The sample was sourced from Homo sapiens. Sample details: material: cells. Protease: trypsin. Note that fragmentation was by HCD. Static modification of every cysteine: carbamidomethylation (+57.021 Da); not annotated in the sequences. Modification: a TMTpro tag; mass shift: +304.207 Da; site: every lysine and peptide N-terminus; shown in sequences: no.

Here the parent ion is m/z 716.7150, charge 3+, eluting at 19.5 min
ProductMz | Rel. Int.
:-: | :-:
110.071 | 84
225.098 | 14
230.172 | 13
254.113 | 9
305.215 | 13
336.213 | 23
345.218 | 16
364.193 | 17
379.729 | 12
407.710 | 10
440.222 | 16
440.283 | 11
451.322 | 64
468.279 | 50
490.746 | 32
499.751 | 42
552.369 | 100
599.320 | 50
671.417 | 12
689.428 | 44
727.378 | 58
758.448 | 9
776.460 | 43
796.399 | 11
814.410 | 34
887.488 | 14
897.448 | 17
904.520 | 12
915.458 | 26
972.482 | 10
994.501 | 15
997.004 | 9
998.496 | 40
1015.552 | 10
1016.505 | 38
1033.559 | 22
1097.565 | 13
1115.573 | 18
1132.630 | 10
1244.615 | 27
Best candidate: YMQSTTVEQSHTK (near certain)
Mods: only the fixed ones; Share of listed intensity explained: 84%; Bonds covered: 12 of 12; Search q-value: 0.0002; Protein's organism: Homo sapiens
Matched peaks:
- 110.07: imm(H)
- 225.10: internal SH
- 305.22: cleaved tag
- 336.21: y3-H2O^2
- 345.22: y3^2
- 379.73: y4-H2O^2
- 440.28: a1
- 451.32: y1
- 468.28: b1
- 552.37: y2
- 599.32: b2
- 671.42: y3-H2O
- 689.43: y3
- 727.38: b3
- 758.45: y4-H2O
- 776.46: y4
- 796.40: b4-H2O
- 814.41: b4
- 887.49: y5-NH3
- 897.45: b5-H2O
- 904.52: y5
- 915.46: b5
- 998.50: b6-H2O
- 1015.55: y6-H2O
- 1016.51: b6
- 1033.56: y6
- 1097.57: b7-H2O
- 1115.57: b7
- 1132.63: y7
- 1244.62: b8